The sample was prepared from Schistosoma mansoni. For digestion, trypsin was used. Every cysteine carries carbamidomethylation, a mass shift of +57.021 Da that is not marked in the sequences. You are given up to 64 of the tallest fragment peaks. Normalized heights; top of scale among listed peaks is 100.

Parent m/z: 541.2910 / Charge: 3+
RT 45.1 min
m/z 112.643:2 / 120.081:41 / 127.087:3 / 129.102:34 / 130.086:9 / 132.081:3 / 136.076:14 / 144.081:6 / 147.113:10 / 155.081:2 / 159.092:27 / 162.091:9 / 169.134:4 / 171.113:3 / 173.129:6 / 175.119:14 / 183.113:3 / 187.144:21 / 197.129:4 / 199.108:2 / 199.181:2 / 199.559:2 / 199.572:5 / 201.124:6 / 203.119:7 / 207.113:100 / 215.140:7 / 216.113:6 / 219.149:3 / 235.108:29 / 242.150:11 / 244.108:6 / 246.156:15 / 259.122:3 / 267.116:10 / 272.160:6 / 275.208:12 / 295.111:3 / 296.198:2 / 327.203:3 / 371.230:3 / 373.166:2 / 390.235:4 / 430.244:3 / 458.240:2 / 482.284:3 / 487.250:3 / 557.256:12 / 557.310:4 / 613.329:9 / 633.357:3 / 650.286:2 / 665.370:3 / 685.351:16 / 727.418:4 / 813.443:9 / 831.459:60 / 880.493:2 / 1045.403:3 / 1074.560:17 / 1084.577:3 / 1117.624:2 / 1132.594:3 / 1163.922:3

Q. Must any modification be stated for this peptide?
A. No, none.

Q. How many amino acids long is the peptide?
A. The peptide has 14 residues.

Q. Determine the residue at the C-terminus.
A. Lysine, K.

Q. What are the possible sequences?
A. SFVTLGWPTKDDKK, 99%

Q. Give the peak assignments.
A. immonium F 120.081; y1-H2O 129.102; y1-NH3 130.086; y1 147.113; immonium W 159.092; int LG 171.113; int VT-CO 173.129; int VT-H2O 183.113; int TL-CO 187.144; int TL-H2O 197.129; int PT 199.108; int VT 201.124; a2 207.113; int TL 215.140; int GW-CO 216.113; b2 235.108; int GW 244.108; int TLG 272.160; y2 275.208; int PTK 327.203; int VTLG 371.230; y3 390.235; int TLGW 458.240; y4-H2O 487.250; int PTKDD 557.256; y5 633.357; int PTKDDK 685.351; y7-H2O 813.443; y7 831.459; y9 1074.560

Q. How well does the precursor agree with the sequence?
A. The error is 0.0 ppm, given a calculated m/z of 541.2910.

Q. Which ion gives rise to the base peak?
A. m/z 207.113 is due to a2, that is, the first 2 residues (SF), charge 1+, minus CO.

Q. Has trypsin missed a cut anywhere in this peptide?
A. 2 in total, after K10 and K13.

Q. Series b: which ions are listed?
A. b2.